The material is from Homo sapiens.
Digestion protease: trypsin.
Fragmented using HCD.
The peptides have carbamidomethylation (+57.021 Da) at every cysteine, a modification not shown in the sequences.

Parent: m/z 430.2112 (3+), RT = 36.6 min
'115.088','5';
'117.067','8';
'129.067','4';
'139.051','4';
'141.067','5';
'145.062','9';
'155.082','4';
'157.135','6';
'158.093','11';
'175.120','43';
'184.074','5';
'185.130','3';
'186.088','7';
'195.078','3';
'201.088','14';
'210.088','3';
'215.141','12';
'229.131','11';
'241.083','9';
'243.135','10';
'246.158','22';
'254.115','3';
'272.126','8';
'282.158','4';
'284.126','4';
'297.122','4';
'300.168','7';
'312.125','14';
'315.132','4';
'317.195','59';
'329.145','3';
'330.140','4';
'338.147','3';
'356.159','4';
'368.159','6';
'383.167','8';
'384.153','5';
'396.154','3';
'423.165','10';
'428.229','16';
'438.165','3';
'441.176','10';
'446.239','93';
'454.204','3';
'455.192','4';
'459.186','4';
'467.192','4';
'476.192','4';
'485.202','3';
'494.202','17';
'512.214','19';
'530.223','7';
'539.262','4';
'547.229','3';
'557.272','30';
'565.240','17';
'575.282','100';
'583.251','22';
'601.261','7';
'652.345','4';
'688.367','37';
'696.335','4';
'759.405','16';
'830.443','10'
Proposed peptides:
* GSGGAEAALEEAAR (prob. 0.99)
Modified residues: none
Formula: C51H85N17O22
Monoisotopic mass: 1287.6055 Da
Bonds covered: 10 of 13
Species: Homo sapiens
Neutral mass: 1287.612 Da
Order taken from the database: G1-S2, G3-A5
Fragment annotation: a2 (117.067), int(GA) (129.067), b2 (145.062), int(AL-CO) (157.135), y1-NH3 (158.093), y1 (175.120), b3-H2O (184.074), int(AL) (185.130), int(GGA) (186.088), int(AE) (201.088), int(LE-CO) (215.141), y2-NH3 (229.131), int(LE) (243.135), y2 (246.158), int(AEA-H2O) (254.115), int(AEA) (272.126), y3-NH3 (300.168), int(GGAE) (315.132), y3 (317.195), int(GAEA) (329.145), b5 (330.140), y4-H2O (428.229), b6-H2O (441.176), y4 (446.239), b6 (459.186), b7-H2O (512.214), b7 (530.223), y5-H2O (557.272), y5 (575.282), b8-H2O (583.251), b8 (601.261), y6 (688.367), b9-H2O (696.335), y7 (759.405), y8 (830.443)